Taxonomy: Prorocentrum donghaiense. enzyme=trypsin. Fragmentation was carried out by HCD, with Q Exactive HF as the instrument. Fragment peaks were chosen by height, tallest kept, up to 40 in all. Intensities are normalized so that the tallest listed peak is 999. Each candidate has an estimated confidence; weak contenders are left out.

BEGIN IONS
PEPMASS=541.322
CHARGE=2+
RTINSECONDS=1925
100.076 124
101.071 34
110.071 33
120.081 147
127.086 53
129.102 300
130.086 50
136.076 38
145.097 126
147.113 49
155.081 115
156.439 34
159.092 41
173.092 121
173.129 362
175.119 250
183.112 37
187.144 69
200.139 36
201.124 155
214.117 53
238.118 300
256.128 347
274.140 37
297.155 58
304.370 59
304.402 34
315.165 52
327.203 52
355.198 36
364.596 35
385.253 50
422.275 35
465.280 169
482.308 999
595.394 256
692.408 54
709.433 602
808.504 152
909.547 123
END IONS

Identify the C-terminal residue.
Arginine [R].

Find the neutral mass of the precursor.
Take the m/z, subtract 1.00728, multiply what remains by 2, and you get 1080.629 Da.

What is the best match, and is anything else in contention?
#1 ATTVNLPPIR (prob. 99%)

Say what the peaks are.
- 145.10: a2
- 155.08: b2-H2O
- 173.09: b2
- 173.13: int TV-CO
- 175.12: y1
- 183.11: int TV-H2O
- 201.12: int TV
- 214.12: int VN
- 256.13: b3-H2O
- 274.14: b3
- 297.16: int TVN-H2O
- 315.17: int TVN
- 327.20: int VNL
- 355.20: b4-H2O
- 385.25: y3
- 465.28: y4-NH3
- 482.31: y4
- 595.39: y5
- 692.41: y6-NH3
- 709.43: y6
- 808.50: y7
- 909.55: y8

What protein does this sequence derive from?
Uncharacterized protein (PCOR1329_LOCUS9547, A0ABN9Q7R7, Prorocentrum cordatum), residues 436 to 445.